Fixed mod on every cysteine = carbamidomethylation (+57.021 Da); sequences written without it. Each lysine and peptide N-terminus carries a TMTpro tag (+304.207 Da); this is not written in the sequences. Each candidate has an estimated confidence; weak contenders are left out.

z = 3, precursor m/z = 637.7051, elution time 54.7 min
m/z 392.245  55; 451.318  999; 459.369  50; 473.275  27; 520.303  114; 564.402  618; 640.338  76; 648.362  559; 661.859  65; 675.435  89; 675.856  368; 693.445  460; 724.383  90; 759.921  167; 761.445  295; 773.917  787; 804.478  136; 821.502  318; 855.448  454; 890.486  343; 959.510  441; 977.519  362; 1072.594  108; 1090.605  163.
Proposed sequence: SQQLESLQEIK
Estimated probability: 99%
Calculated monoisotopic mass: 1910.0970 Da
Mass error: -1.8 ppm
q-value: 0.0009
Protein match: Rab GTPase-binding effector protein 1 (RABEP1, Q15276)
Residues: 766-776
Precursor neutral mass: 1910.093 Da
Interpreted peaks: b1 392.245, y1 451.318, b2 520.303, y2 564.402, b3 648.362, y3-H2O 675.435, y3 693.445, b4 761.445, y4-NH3 804.478, y4 821.502, b5 890.486, b6-H2O 959.510, b6 977.519, b7-H2O 1072.594, b7 1090.605

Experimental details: The sample was sourced from Homo sapiens. The sample: run type: fraction series; extract: whole proteome (no phospho-enrichment); tmt channels: vehicle (DMSO) or ALK inhibitor (AL1), monoculture or coculture with fibroblasts, 4 replicates each; fraction: 12. Cleavage enzyme: trypsin. The peptides were measured on Q Exactive.